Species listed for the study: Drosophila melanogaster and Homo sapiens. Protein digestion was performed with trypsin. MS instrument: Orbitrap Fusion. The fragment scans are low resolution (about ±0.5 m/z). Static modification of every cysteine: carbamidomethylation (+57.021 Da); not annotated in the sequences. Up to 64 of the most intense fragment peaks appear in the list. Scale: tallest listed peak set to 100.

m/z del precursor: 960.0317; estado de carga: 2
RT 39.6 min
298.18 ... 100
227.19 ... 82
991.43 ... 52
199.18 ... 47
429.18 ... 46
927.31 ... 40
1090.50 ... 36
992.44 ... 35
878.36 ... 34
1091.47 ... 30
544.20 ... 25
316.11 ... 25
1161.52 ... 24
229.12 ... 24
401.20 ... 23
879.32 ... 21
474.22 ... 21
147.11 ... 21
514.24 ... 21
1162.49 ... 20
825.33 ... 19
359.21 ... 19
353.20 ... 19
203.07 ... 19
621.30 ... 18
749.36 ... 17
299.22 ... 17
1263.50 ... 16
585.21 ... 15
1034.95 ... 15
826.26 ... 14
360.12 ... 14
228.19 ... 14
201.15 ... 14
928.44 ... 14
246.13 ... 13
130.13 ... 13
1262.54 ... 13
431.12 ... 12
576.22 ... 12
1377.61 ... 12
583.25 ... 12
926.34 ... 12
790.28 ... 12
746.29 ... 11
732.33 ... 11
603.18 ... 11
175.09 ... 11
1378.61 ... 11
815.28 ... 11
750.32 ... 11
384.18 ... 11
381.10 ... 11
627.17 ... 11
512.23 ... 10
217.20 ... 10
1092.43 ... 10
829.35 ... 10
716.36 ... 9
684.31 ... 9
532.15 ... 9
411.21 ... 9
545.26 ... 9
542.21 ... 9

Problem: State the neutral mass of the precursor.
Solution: The value is 1918.049 Da, the product of (m/z − 1.00728) and 2.

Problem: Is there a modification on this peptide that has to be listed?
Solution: Nope.

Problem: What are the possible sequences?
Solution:
- LLAMLDTAVLEQFDLVK: 99%

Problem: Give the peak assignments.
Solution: 147.11: y_1 +K, 246.13: y_2 +V, 359.21: y_3 +L, 474.22: y_4 +D, 621.30: y_5 +F, 749.36: y_6 +Q, 878.36: y_7 +E, 991.43: y_8 +L, 1090.50: y_9 +V, 1161.52: y_10 +A, 1262.54: y_11 +T, 1377.61: y_12 +D, 227.19: b_2 +LL, 298.18: b_3 +A, 429.18: b_4 +M, 542.21: b_5 +L, 829.35: b_8 +DTA, 229.12: y_2-NH3, 732.33: y_6-NH3, 411.21: b_4-H2O, 199.18: a_2, 401.20: a_4, 514.24: a_5, 750.32: y_6+i, 879.32: y_7+i, 992.44: y_8+i, 1091.47: y_9+i, 1162.49: y_10+i, 1378.61: y_12+i

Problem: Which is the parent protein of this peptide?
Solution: Integrator complex subunit 1 (IntS1, Q9W1C5, Drosophila melanogaster), residues 1193 to 1209.

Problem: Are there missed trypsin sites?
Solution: None.

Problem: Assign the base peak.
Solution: m/z 298.18 is identified as b_3, representing the first 3 residues (LLA), charge 1+.

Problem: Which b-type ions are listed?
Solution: b2, b3, b4, b5 and b8.